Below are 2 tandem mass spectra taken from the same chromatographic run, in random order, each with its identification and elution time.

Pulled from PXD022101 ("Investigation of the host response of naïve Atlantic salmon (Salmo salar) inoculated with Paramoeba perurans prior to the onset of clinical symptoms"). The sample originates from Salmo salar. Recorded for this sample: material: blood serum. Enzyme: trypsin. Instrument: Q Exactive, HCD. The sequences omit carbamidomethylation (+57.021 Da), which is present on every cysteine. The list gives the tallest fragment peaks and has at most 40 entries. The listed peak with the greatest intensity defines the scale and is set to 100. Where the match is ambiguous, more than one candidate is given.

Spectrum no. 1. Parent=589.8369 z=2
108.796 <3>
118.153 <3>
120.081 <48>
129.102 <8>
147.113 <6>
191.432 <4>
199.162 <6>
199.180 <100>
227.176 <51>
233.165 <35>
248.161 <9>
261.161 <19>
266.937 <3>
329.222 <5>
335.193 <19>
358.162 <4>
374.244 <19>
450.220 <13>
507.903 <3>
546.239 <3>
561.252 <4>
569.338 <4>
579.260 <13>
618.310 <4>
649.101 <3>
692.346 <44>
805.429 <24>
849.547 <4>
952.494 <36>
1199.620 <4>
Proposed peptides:
#1 LLFILEDSTK (confidence 0.99)
Identified fragments: 147.113 is y1; 248.161 is y2; 335.193 is y3; 450.220 is y4; 579.260 is y5; 692.346 is y6; 805.429 is y7; 952.494 is y8; 227.176 is b2; 374.244 is b3; 129.102 is y1-18; 561.252 is y5-18; 199.180 is a2; 233.165 is int(LF-28); 261.161 is int(LF); 358.162 is int(LED); 120.081 is immonium F
Elution time: 44.8 minutes

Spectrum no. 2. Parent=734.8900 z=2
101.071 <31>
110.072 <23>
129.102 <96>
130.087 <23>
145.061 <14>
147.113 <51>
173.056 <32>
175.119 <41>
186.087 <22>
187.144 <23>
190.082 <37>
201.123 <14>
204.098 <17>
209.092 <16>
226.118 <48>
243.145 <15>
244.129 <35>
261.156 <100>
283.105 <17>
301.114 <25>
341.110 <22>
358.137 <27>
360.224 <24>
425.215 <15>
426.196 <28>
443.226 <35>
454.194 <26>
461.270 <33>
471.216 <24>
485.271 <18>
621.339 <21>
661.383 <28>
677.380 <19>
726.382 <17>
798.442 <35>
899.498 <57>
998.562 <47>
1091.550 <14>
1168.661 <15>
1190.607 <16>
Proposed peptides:
#1 N(deam)GQGLVTHSLTVNK (confidence 0.98)
Identified fragments: 147.113 is y1; 261.156 is y2; 360.224 is y3; 461.270 is y4; 661.383 is y6; 798.442 is y7; 899.498 is y8; 998.562 is y9; 1168.661 is y11; 677.380 is y13(2+); 173.056 is b2; 301.114 is b3; 358.137 is b4; 471.216 is b5; 129.102 is y1-18; 130.087 is y1-17; 243.145 is y2-18; 244.129 is y2-17; 283.105 is b3-18; 341.110 is b4-17; 454.194 is b5-17; 1091.550 is b11-18; 1190.607 is b12-18; 145.061 is a2; 443.226 is a5; 726.382 is parent-17(2+); 186.087 is int(GQ); 201.123 is int(VT); 425.215 is int(VTHS); 101.071 is immonium Q; 110.072 is immonium H
Elution time: 25.5 minutes